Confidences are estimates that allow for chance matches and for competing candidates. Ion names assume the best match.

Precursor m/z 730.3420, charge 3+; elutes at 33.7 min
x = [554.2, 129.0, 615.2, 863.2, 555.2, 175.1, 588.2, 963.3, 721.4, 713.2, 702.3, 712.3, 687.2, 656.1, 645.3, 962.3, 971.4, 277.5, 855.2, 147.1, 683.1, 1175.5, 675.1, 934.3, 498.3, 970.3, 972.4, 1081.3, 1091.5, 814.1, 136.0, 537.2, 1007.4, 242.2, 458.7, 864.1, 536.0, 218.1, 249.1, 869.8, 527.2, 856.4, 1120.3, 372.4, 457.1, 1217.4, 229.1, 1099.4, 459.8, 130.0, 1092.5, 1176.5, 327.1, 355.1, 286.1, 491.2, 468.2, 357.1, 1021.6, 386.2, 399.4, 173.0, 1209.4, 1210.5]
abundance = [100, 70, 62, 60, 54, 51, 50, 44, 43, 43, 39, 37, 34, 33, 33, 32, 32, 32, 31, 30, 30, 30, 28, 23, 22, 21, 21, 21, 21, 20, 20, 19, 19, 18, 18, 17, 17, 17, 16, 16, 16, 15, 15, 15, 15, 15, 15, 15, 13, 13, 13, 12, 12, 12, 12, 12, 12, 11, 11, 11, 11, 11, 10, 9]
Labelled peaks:
- 554.2: y5
- 863.2: b7
- 175.1: y1
- 962.3: b8
- 277.5: y5++
- 855.2: y8
- 683.1: y6
- 498.3: b4
- 970.3: y9
- 1091.5: b9
- 136.0: immonium Y
- 537.2: b9-H2O++ or y5-NH3
- 242.2: a2
- 864.1: b7 iso1
- 856.4: y8 iso1
- 457.1: y4
- 229.1: y4++
- 1092.5: b9 iso1
Top candidate: IREVYDSVEQDGDEPGPQR [high, 99%]
Precursor error: +0.4 ppm | Intensity explained: 33% | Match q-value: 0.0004 | Source protein: RNA-binding protein 8A-A (rbm8a-a, Q9DF42) | Position in protein: 50-68 | Taxon: Xenopus laevis | Neutral mass: 2188.004 Da | Order not shown by the fragments: I1-V4, Y5-S7, G12-D13, G16-Q18

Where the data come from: The biological material was derived from Xenopus laevis. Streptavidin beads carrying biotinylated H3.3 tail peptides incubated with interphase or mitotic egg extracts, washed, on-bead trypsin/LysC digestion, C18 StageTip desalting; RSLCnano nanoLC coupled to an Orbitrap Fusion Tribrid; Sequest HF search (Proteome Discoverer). Experimental condition: material: egg extract; extract: biotinylated H3.3 N-terminal tail peptide pull-down, streptavidin beads. The protease here was trypsin. Fragment ions were generated by HCD. Expect fragment mass errors of up to 0.5 m/z.